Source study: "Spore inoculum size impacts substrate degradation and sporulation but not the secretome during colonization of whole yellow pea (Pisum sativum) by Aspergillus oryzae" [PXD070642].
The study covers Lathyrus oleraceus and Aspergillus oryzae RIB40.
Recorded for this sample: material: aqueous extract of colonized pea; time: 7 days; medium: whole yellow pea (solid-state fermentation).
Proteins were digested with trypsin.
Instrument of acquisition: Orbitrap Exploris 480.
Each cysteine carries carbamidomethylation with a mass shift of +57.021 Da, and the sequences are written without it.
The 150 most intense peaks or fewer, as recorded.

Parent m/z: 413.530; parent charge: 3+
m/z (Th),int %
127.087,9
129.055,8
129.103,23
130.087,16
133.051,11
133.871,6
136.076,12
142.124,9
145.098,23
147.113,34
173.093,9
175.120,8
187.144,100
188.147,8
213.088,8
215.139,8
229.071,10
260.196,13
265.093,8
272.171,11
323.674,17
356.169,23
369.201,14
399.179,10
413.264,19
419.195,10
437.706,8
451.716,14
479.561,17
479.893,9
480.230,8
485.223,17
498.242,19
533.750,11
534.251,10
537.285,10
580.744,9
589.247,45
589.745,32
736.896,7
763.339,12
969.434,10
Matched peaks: y1 175.120; y3 369.201; y4 498.242; y8 969.434; y8++ 485.223; y9++ 533.750; y9+++ 356.169; b2 173.093; y4-H2O 480.230; y7-NH3++ 419.195; a2 145.098; y9++ M+1 534.251
Candidates, best first:
* ATPDQDIEHGR [99%]
Formula: C50H79N17O20
Protein match: Aminopeptidase (AO090023000645, Q2UGZ9)
Observed mass: 1237.568 Da
Termini: one end was not made by the enzyme